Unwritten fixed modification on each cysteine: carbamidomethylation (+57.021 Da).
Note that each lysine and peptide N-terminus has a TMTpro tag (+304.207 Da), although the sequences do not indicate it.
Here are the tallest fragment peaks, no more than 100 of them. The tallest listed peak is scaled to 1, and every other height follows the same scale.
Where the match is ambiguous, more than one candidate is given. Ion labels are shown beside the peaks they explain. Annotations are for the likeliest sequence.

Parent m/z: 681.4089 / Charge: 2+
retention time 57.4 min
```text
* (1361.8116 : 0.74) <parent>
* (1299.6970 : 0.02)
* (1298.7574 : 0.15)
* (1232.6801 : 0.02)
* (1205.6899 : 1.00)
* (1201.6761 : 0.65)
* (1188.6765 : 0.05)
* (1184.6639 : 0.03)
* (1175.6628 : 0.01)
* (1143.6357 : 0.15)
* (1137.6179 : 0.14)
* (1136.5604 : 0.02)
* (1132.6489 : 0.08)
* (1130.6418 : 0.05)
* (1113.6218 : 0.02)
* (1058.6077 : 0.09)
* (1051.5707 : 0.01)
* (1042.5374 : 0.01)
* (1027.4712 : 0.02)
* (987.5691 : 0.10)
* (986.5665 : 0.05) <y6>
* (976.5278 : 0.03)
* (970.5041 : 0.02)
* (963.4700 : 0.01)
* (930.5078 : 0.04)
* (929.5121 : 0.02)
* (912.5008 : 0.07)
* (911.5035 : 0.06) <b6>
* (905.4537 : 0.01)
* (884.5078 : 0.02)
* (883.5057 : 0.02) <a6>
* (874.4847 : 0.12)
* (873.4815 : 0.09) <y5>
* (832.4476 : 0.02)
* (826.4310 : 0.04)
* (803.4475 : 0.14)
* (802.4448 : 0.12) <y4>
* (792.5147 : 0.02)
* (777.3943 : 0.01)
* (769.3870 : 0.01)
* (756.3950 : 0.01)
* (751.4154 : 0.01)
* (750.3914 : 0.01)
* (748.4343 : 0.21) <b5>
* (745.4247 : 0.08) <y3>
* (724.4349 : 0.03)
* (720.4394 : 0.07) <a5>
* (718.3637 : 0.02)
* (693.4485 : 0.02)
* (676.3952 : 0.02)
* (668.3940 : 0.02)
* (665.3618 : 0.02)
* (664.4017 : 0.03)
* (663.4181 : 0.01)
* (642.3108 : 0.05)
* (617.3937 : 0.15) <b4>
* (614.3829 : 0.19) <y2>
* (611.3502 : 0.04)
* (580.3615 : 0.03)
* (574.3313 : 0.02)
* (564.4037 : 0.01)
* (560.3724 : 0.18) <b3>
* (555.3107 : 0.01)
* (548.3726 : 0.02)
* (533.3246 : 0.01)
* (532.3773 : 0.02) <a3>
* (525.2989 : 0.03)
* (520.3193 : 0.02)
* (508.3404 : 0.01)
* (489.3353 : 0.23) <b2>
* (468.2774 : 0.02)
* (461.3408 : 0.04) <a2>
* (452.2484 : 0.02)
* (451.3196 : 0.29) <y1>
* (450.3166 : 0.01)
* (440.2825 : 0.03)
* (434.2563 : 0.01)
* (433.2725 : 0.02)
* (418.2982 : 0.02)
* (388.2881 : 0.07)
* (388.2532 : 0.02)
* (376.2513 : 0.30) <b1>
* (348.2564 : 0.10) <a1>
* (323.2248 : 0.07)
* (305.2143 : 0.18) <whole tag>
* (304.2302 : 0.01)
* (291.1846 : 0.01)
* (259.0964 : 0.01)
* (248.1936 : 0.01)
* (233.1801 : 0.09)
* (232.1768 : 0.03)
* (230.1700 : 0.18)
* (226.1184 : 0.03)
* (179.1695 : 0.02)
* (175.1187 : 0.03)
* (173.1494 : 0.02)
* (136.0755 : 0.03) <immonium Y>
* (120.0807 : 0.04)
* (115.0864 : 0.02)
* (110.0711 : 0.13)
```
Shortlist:
1) ALAGMYK - 99%
Modifications: only the fixed ones
Molecular formula: C50[13C]14H106N10[15N]4O15S
Calculated mass: 1360.8034 Da
Matched intensity: 40%
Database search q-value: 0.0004
Measured neutral mass: 1360.803 Da
Residues whose order the peaks leave open: none

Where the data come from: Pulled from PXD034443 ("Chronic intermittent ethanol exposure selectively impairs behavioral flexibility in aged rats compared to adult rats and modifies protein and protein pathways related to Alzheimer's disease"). Source species: Rattus norvegicus. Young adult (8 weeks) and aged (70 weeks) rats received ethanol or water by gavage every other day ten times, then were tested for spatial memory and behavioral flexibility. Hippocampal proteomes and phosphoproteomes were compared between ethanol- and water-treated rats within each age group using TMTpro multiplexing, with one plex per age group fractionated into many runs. Recorded for this sample: material: hippocampus; time: young adult (8 weeks old at start); tmt mix: ethanol gavage and water gavage rats; fraction: 18. Proteins were proteolysed with trypsin. Spectra from Q Exactive HF.